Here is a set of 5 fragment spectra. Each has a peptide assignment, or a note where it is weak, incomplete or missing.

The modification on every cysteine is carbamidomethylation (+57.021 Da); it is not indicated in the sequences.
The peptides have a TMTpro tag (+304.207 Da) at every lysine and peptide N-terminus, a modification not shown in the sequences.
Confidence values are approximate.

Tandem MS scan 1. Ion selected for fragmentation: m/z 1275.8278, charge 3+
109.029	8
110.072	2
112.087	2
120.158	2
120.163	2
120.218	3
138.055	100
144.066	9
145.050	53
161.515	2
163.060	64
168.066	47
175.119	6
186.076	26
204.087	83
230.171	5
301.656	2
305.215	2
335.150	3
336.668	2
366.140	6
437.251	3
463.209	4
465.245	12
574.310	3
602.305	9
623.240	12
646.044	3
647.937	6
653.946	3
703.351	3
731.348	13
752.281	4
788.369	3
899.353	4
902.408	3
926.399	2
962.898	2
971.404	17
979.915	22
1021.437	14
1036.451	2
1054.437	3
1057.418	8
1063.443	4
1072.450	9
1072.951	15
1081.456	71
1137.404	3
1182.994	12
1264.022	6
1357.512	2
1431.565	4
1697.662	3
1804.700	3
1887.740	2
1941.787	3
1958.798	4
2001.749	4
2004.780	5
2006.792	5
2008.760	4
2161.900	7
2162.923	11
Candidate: CHEGN(+1864.63)GTFECGACR as its M+2 isotope, very likely, 90%
Theoretical neutral mass: 3822.4496 Da
Identified fragments: 138.055 = HexNAc fragment oxonium; 204.087 = HexNAc oxonium; 1081.456 = Y1(2+); 168.066 = HexNAc-2H2O oxonium; 186.076 = HexNAc-H2O oxonium; 979.915 = Y0(2+); 731.348 = b3; 623.240 = y5; 465.245 = b1; 1182.994 = Y2(2+); 602.305 = b2; 144.066 = HexNAc fragment oxonium; 1057.418 = y9; 2161.900 = Y1; 1264.022 = Y3(2+); 366.140 = HexHexNAc oxonium; 175.119 = y1; 899.353 = y7; 463.209 = y4; 752.281 = y6; 574.310 = a2; 437.251 = a1; 335.150 = y2; 902.408 = b5; 788.369 = b4; 703.351 = a3; 301.656 = b2(2+); 305.215 = intact tag; 112.087 = R-17 immonium; 110.072 = H immonium

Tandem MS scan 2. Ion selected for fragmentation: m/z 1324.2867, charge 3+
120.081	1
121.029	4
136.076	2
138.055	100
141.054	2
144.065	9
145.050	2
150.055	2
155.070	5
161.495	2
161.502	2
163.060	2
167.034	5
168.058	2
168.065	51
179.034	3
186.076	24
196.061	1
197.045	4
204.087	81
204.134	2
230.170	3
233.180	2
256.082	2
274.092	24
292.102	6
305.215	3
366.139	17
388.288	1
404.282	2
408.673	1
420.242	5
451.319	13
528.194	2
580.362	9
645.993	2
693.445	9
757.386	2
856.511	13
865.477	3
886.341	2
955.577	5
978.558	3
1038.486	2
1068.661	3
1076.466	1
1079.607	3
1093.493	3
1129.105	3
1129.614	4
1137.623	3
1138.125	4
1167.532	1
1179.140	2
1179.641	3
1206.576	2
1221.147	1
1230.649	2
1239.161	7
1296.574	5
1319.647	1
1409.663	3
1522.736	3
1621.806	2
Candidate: DNATEEEILVYLEK plus an N-glycan near 1696 Da; its composition is open, taking the precursor as the M+1 isotope peak, very likely, 90%
Identified fragments: 138.055 = HexNAc fragment oxonium; 204.087 = HexNAc oxonium; 168.065 = HexNAc-2H2O oxonium; 186.076 = HexNAc-H2O oxonium; 366.139 = HexHexNAc oxonium; 856.511 = y4; 451.319 = y1; 144.065 = HexNAc fragment oxonium; 693.445 = y3; 580.362 = y2; 1239.161 = Y1(2+); 420.242 = b1; 955.577 = y5; 1138.125 = Y0(2+) M+1; 305.215 = intact tag; 1068.661 = y6; 1093.493 = b7; 1137.623 = Y0(2+); 1206.576 = b8; 136.076 = Y immonium; 528.194 = Hex2HexNAc oxonium; 1076.466 = b7-17

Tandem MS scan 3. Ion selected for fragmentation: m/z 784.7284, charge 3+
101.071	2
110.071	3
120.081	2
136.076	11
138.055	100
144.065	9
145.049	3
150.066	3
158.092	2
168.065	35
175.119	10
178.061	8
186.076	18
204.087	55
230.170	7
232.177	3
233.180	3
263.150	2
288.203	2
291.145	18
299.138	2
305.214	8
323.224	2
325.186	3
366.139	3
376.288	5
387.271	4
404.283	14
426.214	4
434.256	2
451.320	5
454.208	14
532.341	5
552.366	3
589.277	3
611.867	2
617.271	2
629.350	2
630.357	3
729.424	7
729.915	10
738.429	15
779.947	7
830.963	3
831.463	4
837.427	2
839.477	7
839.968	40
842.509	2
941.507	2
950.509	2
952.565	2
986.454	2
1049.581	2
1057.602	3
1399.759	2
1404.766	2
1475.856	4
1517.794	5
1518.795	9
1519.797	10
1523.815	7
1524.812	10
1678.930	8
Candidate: NNTIVNELVR plus an N-glycan near 876 Da; its composition is open, very likely, 90%
Identified fragments: 138.055 = HexNAc fragment oxonium; 204.087 = HexNAc oxonium; 839.968 = Y1(2+); 168.065 = HexNAc-2H2O oxonium; 186.076 = HexNAc-H2O oxonium; 738.429 = Y0(2+); 175.119 = y1; 144.065 = HexNAc fragment oxonium; 305.214 = intact tag; 1678.930 = Y1; 729.424 = y6; 387.271 = y3; 1475.856 = Y0; 630.357 = y5; 1057.602 = y9; 366.139 = HexHexNAc oxonium; 842.509 = y7; 941.507 = Y2(2+); 158.092 = y1-17

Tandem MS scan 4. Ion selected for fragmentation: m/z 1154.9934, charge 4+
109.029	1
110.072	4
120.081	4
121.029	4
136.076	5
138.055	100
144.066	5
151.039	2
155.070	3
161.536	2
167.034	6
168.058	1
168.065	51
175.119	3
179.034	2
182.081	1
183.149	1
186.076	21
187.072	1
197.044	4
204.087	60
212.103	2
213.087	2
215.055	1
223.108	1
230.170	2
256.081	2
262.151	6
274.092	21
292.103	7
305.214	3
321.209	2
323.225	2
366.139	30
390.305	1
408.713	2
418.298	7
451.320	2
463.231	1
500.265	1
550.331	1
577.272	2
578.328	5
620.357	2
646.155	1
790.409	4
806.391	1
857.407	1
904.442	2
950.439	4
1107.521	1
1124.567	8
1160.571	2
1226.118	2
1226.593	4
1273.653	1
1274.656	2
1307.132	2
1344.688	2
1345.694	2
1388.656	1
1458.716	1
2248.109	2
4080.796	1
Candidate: LCPDCPLLAPLN(+2569.90)DSR as its M+2 isotope, very likely, 90%
Theoretical neutral mass: 4613.9453 Da
Identified fragments: 138.055 = HexNAc fragment oxonium; 204.087 = HexNAc oxonium; 168.065 = HexNAc-2H2O oxonium; 366.139 = HexHexNAc oxonium; 186.076 = HexNAc-H2O oxonium; 274.092 = NeuAc-H2O oxonium; 1124.567 = Y1(2+); 418.298 = b1; 292.103 = NeuAc oxonium; 262.151 = y2; 144.066 = HexNAc fragment oxonium; 578.328 = b2; 790.409 = b4; 950.439 = b5; 305.214 = intact tag; 175.119 = y1; 1345.694 = b9 M+1; 1307.132 = Y3(2+); 1344.688 = b9; 2248.109 = Y1; 1274.656 = b8 M+1; 1160.571 = b7; 213.087 = PD internal; 390.305 = a1; 550.331 = a2; 1273.653 = b8

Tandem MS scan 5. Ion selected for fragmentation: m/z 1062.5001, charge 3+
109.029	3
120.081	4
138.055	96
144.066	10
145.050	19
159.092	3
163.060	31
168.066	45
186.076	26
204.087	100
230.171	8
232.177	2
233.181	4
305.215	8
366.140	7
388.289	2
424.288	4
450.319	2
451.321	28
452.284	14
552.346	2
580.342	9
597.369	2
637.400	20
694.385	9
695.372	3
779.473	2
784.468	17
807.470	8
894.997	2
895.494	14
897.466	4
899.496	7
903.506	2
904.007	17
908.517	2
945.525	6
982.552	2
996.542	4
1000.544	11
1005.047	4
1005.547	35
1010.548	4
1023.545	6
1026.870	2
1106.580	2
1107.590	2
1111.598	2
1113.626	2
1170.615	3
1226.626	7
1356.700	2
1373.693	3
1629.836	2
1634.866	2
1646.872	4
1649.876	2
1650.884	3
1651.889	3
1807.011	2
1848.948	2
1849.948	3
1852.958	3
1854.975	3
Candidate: none found

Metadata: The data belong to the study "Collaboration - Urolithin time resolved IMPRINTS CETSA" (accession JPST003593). The sample analysed here came from Homo sapiens. Proteolysis: trypsin. The instrument in this experiment was Q Exactive; ions were fragmented by HCD.